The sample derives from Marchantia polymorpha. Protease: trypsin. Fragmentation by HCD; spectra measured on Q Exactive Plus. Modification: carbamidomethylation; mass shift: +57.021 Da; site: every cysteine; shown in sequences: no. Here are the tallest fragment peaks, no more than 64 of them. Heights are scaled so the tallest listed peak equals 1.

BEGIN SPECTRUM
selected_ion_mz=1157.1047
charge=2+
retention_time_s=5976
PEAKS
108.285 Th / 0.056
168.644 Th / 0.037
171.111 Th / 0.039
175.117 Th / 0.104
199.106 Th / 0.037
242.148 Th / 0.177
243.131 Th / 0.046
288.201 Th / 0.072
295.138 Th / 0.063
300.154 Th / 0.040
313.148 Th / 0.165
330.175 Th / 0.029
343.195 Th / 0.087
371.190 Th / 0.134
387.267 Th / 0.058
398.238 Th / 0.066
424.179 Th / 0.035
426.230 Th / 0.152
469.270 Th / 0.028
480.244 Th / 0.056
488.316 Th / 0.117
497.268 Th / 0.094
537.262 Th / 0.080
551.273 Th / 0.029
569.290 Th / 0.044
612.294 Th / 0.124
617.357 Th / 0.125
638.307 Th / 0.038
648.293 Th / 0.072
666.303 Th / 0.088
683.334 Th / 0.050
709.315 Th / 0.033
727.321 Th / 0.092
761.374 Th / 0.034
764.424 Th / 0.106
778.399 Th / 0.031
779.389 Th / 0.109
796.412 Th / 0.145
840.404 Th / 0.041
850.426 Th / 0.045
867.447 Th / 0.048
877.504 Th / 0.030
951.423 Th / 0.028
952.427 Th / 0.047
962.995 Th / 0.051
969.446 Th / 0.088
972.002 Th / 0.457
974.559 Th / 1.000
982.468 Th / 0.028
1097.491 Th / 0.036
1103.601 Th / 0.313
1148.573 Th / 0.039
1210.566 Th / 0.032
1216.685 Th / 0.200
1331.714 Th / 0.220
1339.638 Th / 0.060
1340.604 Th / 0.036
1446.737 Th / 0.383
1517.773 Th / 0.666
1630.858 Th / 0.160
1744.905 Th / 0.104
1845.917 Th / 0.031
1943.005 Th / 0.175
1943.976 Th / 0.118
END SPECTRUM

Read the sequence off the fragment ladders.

The neutral mass is 2312.195 Da for the 2+ precursor at m/z 1157.1047.

For the y series, read from the C-terminus and start from water plus a proton (19.018):
y1 175.117: +156.099 = R
y2 288.201: +113.084 = L/I
y3 387.267: +99.066 = V
y4 488.316: +101.049 = T
y5 617.357: +129.041 = E
y6 764.424: +147.067 = F
y7 877.504: +113.080 = L/I
y8 974.559: +97.055 = P
y9 1103.601: +129.042 = E
y10 1216.685: +113.084 = L/I
y11 1331.714: +115.029 = D
y12 1446.737: +115.023 = D
y13 1517.773: +71.036 = A
y14 1630.858: +113.085 = L/I
y15 1744.905: +114.047 = N
y17 1943.005: +198.100 = possibly P + T
Remaining mass between the last y ion and MH+: 370.20 = unidentified residues

b ladder, read from the N-terminal end, beginning with a proton (1.007):
b ion 242.148: +241.141 = possibly L/I + Q
b ion 371.190: +129.042 = E
b ion 569.290: +198.100 = possibly P + T
b ion 683.334: +114.044 = N
b ion 796.412: +113.078 = L/I
b ion 867.447: +71.035 = A
b ion 982.468: +115.021 = D
b ion 1339.638: +357.170 = unidentified residues

Reading, N- to C-terminus: <241.141>E<198.100>NLADDLEPLFETVLR (unresolved stretches are given as masses). I and L are not distinguished.

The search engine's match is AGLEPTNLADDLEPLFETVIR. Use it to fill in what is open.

241.141: AGL, 241.143 by calculation
198.100: PT, 198.100 by calculation
Calculated mass 2312.190 Da; observed 2312.195 Da.

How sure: 0.99
Ion assignments: 175.117 -> y1 +R; 288.201 -> y2 +I; 387.267 -> y3 +V; 488.316 -> y4 +T; 617.357 -> y5 +E; 764.424 -> y6 +F; 877.504 -> y7 +L; 974.559 -> y8 +P; 1103.601 -> y9 +E; 1216.685 -> y10 +L; 1331.714 -> y11 +D; 1446.737 -> y12 +D; 1517.773 -> y13 +A; 1630.858 -> y14 +L; 1744.905 -> y15 +N; 1943.005 -> y17 +PT; 972.002 -> y17(2+); 242.148 -> b3 +AGL; 371.190 -> b4 +E; 569.290 -> b6 +PT; 683.334 -> b7 +N; 796.412 -> b8 +L; 867.447 -> b9 +A; 982.468 -> b10 +D; 1339.638 -> b13 +DLE; 962.995 -> y17-18(2+); 551.273 -> b6-18; 666.303 -> b7-17; 778.399 -> b8-18; 779.389 -> b8-17; 850.426 -> b9-17; 343.195 -> a4; 1148.573 -> parent-17(2+); 171.111 -> internal GL; 199.106 -> internal PT; 243.131 -> internal LE; 295.138 -> internal PTN-18; 300.154 -> internal GLE; 313.148 -> internal PTN; 426.230 -> internal PTNL; 497.268 -> internal PTNLA; 612.294 -> internal PTNLAD